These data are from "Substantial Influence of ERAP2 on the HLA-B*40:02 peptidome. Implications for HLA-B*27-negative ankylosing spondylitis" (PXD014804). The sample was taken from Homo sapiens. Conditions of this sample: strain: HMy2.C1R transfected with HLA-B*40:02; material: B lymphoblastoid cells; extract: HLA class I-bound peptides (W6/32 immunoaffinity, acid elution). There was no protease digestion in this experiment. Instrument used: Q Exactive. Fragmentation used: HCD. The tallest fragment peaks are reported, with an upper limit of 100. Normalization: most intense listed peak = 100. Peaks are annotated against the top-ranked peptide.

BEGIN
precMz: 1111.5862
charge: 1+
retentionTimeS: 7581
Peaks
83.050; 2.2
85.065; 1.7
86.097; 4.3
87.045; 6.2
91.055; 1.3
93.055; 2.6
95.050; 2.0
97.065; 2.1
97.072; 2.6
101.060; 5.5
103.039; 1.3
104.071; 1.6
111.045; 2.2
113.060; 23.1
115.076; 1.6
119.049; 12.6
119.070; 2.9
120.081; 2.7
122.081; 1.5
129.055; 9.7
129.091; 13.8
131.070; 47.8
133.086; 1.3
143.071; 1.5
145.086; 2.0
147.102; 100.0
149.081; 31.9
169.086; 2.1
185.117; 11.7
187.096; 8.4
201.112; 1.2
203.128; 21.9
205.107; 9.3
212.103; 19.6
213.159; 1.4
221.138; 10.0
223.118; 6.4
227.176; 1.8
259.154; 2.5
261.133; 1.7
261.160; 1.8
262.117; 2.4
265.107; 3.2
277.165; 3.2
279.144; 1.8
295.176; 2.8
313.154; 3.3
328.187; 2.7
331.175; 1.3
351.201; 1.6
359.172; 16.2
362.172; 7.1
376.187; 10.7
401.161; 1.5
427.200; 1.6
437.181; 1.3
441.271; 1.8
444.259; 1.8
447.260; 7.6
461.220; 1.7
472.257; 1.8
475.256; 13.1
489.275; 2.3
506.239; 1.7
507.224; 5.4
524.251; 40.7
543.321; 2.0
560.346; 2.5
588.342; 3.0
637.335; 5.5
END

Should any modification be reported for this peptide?
No, none.

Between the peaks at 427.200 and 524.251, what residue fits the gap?
The distance between the peaks is 97.051, which fits the residue mass of proline (P), 97.053.

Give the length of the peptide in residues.
Peptide length = 9 residues.

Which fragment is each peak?
313.154: y(2) +FF | 427.200: y(3) +N | 524.251: y(4) +P | 637.335: y(5) +L | 261.160: b(2) +IF | 376.187: b(3) +D | 475.256: b(4) +V | 588.342: b(5) +L | 506.239: y(4)-H2O | 507.224: y(4)-NH3 | 447.260: a(4) | 560.346: a(5) | 86.097: immonium L/I | 120.081: immonium F

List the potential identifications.
IFDVLPNFF
Estimated probability: 0.99
Competing matches: nothing close